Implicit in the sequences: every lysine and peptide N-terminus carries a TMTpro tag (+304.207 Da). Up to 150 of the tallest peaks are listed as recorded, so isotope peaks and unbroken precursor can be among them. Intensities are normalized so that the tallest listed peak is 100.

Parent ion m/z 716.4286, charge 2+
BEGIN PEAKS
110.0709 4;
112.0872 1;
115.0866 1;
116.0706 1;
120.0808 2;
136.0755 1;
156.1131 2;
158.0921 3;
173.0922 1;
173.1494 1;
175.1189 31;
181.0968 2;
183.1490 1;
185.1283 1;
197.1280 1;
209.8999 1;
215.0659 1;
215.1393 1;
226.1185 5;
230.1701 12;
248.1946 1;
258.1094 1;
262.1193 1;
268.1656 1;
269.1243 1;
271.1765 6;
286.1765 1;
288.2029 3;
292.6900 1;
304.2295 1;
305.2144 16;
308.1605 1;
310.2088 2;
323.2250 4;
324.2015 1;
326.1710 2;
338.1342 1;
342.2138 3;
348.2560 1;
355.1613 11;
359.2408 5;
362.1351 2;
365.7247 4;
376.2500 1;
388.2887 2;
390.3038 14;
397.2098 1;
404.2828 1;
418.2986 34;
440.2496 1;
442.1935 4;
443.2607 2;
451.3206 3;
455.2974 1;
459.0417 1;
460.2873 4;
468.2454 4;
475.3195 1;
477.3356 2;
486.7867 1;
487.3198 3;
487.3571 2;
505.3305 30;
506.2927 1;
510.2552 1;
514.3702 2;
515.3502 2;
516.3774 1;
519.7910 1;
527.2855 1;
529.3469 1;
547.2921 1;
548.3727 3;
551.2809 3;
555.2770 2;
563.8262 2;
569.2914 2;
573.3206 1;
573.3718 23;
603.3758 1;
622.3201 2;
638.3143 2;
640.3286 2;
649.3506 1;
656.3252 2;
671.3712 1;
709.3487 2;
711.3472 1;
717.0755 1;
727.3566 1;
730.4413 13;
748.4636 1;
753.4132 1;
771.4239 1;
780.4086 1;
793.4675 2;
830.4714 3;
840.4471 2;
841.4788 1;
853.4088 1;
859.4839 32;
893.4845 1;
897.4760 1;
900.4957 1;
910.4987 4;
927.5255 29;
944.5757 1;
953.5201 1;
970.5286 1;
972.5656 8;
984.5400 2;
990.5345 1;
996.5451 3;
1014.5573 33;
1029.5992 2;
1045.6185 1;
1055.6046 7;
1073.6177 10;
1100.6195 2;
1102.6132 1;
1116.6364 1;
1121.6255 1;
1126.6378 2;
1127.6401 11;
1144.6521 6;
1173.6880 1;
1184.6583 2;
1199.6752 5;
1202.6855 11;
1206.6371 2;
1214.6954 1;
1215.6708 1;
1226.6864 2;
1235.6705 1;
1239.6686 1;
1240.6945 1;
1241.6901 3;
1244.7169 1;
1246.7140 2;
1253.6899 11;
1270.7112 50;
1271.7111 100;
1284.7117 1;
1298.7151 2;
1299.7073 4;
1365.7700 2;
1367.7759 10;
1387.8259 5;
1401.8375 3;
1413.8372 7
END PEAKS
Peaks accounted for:
112.0872 → immonium R-NH3
158.0921 → y1-NH3
173.0922 → internal TA
175.1189 → y1
185.1283 → internal AL
197.1280 → internal LT-H2O
215.1393 → internal LT
226.1185 → internal PQ
258.1094 → internal QE
268.1656 → internal LTA-H2O
271.1765 → y2-NH3
286.1765 → internal LTA
288.2029 → y2
305.2144 → intact tag
342.2138 → y3-NH3
355.1613 → internal PQE
359.2408 → y3
390.3038 → a1
418.2986 → b1
442.1935 → internal SPQE
443.2607 → y4-NH3
460.2873 → y4
468.2454 → internal PQEL
477.3356 → a2
487.3198 → b2-H2O
505.3305 → b2
569.2914 → internal PQELT
573.3718 → y5
640.3286 → internal PQELTA
730.4413 → b4
830.4714 → y7
841.4788 → b5-H2O
859.4839 → b5
910.4987 → y8-NH3
927.5255 → y8
944.5757 → a6
972.5656 → b6
996.5451 → y9-H2O
1014.5573 → y9
1045.6185 → a7
1055.6046 → b7-H2O
1073.6177 → b7
1126.6378 → b8-H2O
1144.6521 → b8
Best match: LSPQELTALR
Estimated confidence: 99%
Mods: only the fixed ones
Elemental formula: C57[13C]7H111N15[15N]2O19
Theoretical neutral mass: 1430.8418 Da
Explained intensity: 50%
Bonds covered: 9 of 9
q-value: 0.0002
From protein: Microtubule-actin cross-linking factor 1, isoforms 1/2/3/4 (Macf1, Q9QXZ0)
Location: 3652-3661
Organism: Mus musculus
Observed mass: 1430.843 Da

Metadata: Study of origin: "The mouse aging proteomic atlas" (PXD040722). Material from Mus musculus was analysed. Conditions of this sample: strain: C57BL/6J; genotype: wild type; mixed in run: ages 6, 15, 24 and 30 months. The peptides come from proteins digested with trypsin. The measurements were made on Orbitrap Fusion Lumos.